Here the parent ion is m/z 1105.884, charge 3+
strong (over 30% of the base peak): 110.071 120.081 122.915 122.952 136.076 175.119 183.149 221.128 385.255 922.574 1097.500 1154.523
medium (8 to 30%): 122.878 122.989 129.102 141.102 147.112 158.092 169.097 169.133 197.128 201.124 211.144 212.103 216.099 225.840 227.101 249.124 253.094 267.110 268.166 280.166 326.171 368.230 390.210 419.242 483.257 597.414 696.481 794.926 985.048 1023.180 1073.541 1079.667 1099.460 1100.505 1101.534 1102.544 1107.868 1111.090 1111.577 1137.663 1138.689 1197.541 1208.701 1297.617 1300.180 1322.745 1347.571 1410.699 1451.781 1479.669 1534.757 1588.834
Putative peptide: RTFPLCFDDHDPAVIHENASQPEVLVPIR
Assignment confidence: 0.90
Alternatives: none close
Monoisotopic mass: 3314.6506 Da | Intensity explained: 37% | Bond coverage: 12 of 28 | Protein match: SWI/SNF-related matrix-associated actin-dependent regulator of chromatin subfamily B member 1 (SMARCB1, Q12824) | Protein positions: 162-190 | Taxon: Homo sapiens | Order not fixed by the main ion series: R1-D9, H10-D11, P12-I15, S20-Q21, P22-E23, L25-V26, P27-I28
Interpreted peaks: [(110.07, "imm(H)"), (120.08, "imm(F)"), (158.09, "y1-NH3"), (175.12, "y1"), (268.17, "internal PAV"), (326.17, "internal PEV"), (368.23, "y3-NH3"), (385.26, "y3"), (597.41, "y5"), (696.48, "y6"), (794.93, "y14^2"), (922.57, "y8"), (985.05, "y18^2"), (1111.09, "y20^2"), (1137.66, "y10"), (1197.54, "b21^2"), (1208.70, "y11"), (1322.75, "y12"), (1347.57, "b11"), (1451.78, "y13"), (1588.83, "y14")]

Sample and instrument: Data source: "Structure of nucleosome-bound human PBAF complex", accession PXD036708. Sample: Homo sapiens. Experimental condition: strain: Expi293F; material: purified recombinant PBAF complex bound to acetylated nucleosome; treatment: DSS cross-linking with ADP-BeF3. Protein digestion was performed with trypsin. Tandem mass spectra were obtained on Q Exactive by means of HCD fragmentation.